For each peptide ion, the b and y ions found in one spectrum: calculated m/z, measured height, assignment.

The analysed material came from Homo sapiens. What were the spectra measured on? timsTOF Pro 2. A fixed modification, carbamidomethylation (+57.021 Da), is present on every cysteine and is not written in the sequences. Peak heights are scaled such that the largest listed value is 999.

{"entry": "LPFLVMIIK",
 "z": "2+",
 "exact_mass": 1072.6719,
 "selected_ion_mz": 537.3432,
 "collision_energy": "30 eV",
 "Mz": [358.213, 373.281, 504.321, 570.365, 716.474, 863.542, 960.595],
 "h": [290, 112, 215, 738, 999, 299, 93],
 "assignment": ["b3", "y3", "y4", "b5", "y6", "y7", "y8"]}

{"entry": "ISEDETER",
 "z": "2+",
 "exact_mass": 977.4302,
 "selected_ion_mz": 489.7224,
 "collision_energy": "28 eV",
 "Mz": [304.162, 405.209, 534.252, 649.279, 675.283, 778.321, 865.353],
 "h": [508, 796, 931, 830, 203, 491, 999],
 "assignment": ["y2", "y3", "y4", "y5", "b6", "y6", "y7"]}

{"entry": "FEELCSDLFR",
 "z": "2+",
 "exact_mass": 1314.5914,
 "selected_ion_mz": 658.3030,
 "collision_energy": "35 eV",
 "Mz": [277.118, 322.187, 406.161, 435.271, 519.245, 550.298, 637.330, 679.276, 766.308, 797.361, 881.335, 910.445, 994.419, 1039.488, 1168.530],
 "h": [608, 152, 666, 322, 273, 139, 740, 21, 62, 999, 96, 568, 79, 329, 96],
 "assignment": ["b2", "y2", "b3", "y3", "b4", "y4", "y5", "b5", "b6", "y6", "b7", "y7", "b8", "y8", "y9"]}

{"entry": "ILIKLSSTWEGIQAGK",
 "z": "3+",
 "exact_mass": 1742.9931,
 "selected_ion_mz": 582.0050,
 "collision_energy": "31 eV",
 "Mz": [403.230, 468.354, 573.336, 581.438, 702.378, 759.420, 815.962, 856.550, 888.457],
 "h": [559, 762, 999, 474, 525, 982, 694, 694, 169],
 "assignment": ["y4", "b4", "y6", "b5", "y7", "y14^2+", "y15^2+", "b8", "y8"]}

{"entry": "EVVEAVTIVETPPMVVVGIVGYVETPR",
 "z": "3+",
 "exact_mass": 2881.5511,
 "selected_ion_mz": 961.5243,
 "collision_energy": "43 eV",
 "Mz": [229.118, 272.172, 328.187, 373.219, 411.211, 457.229, 460.745, 502.262, 517.287, 528.266, 545.798, 595.332, 601.330, 627.335, 644.867, 694.401, 728.383, 764.394, 808.447, 821.415, 841.467, 856.974, 907.498, 920.484, 940.535, 972.019, 1021.553, 1033.568, 1069.578, 1078.095, 1090.589, 1128.619, 1170.625, 1189.658, 1267.678, 1288.726, 1387.794],
 "h": [149, 98, 97, 263, 14, 164, 126, 263, 90, 563, 45, 101, 312, 479, 50, 91, 290, 263, 73, 999, 227, 434, 69, 516, 193, 35, 14, 203, 71, 92, 216, 20, 90, 64, 15, 35, 14],
 "assignment": ["b2", "y2", "b3", "y3", "y7^2+", "b4", "y8^2+", "y4", "y9^2+", "b5", "y10^2+", "y11^2+", "y5", "b6", "y12^2+", "y13^2+", "b7", "y6", "y15^2+", "y7", "b8", "y16^2+", "y17^2+", "y8", "b9", "y18^2+", "y19^2+", "y9", "b10", "y20^2+", "y10", "y21^2+", "b11", "y11", "b12", "y12", "y13"]}